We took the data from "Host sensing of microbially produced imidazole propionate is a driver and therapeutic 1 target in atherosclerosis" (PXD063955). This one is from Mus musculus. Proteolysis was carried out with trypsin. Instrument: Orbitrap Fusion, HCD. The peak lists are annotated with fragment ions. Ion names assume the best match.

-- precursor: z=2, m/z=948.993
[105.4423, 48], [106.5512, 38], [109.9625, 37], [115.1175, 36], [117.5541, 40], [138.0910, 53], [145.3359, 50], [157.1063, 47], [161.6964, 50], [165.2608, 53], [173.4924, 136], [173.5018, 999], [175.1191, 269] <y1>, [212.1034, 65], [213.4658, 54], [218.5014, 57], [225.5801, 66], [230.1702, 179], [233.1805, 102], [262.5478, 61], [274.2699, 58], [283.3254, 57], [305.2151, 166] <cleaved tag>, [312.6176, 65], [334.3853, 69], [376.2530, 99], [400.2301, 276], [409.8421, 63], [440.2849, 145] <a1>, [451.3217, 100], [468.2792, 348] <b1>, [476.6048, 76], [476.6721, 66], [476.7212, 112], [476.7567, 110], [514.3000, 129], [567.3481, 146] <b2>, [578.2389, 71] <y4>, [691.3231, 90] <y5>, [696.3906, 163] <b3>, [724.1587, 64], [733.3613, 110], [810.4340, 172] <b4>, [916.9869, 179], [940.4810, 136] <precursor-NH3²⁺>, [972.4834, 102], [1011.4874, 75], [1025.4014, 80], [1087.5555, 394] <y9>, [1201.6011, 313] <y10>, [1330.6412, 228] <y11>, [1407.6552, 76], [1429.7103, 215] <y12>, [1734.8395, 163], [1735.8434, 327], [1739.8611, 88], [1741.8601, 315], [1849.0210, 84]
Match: (+304.21)-YVENPSLVLNC(+57.02)ER
Confidence in the match: very strong
Competing matches: none
Mods: a TMTpro tag on the N-terminus and carbamidomethylation on C11
Formula: C76[13C]7H134N20[15N]2O26S
Theoretical neutral mass: 1895.9736 Da
Intensity explained: 36%
Cleavages seen: 7 of 12
Protein match: Nuclear pore complex protein Nup155 (Nup155, Q99P88)
Order taken from the database: P5-V8, N10-E12